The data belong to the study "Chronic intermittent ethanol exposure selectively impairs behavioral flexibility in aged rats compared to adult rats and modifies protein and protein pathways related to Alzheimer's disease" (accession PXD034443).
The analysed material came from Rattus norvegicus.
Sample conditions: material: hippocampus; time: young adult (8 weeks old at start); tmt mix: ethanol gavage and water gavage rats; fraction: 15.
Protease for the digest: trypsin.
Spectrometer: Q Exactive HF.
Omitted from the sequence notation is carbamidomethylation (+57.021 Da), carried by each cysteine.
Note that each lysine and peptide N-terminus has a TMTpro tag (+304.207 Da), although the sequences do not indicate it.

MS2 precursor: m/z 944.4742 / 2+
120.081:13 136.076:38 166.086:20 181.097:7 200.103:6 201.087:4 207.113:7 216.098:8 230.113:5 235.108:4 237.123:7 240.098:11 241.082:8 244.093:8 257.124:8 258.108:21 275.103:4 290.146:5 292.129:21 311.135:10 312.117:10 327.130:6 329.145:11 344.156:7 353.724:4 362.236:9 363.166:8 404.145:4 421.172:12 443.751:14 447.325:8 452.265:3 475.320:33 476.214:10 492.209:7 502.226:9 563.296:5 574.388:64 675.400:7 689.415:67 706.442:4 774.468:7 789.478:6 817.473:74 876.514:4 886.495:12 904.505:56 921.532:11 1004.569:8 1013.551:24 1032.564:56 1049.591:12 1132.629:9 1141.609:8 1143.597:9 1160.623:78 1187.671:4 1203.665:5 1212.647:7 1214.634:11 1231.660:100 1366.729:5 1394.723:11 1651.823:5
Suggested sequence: GIVDQSQQAYQEAF (very strong, 99%)
Modifications: only the fixed ones | Elemental formula: C77[13C]7H127N19[15N]2O28 | Bonds covered: 12 of 13 | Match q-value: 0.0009 | Taxon: Rattus norvegicus | Order not shown by the fragments: Q11-E12
Identified fragments:
120.081 13 imm F
136.076 38 imm Y
166.086 20 y1
181.097 7 ?
200.103 6 QA internal
201.087 4 EA internal
207.113 7 AY-CO internal
216.098 8 QS internal
230.113 5 QE-CO internal
235.108 4 AY internal
237.123 7 y2
240.098 11 QE-H2O internal
241.082 8 ?
244.093 8 DQ internal
257.124 8 QQ internal
258.108 21 QE internal
275.103 4 ?
290.146 5 ?
292.129 21 YQ internal
311.135 10 QEA-H2O internal
312.117 10 ?
327.130 6 ?
329.145 11 QEA internal
344.156 7 QSQ internal
353.724 4 ?
362.236 9 b1
363.166 8 QAY internal
404.145 4 ?
421.172 12 YQE internal
443.751 14 ?
447.325 8 a2
452.265 3 ?
475.320 33 b2
476.214 10 y4-H2O
492.209 7 AYQE internal
502.226 9 ?
563.296 5 ?
574.388 64 b3
675.400 7 ?
689.415 67 b4
706.442 4 ?
774.468 7 ?
789.478 6 a5
817.473 74 b5
876.514 4 a6
886.495 12 b6-H2O
904.505 56 b6
921.532 11 ?
1004.569 8 a7
1013.551 24 ?
1032.564 56 b7
1049.591 12 ?
1132.629 9 a8
1141.609 8 ?
1143.597 9 b8-NH3
1160.623 78 b8
1187.671 4 ?
1203.665 5 a9
1212.647 7 ?
1214.634 11 b9-NH3
1231.660 100 b9
1366.729 5 a10
1394.723 11 b10
1651.823 5 b12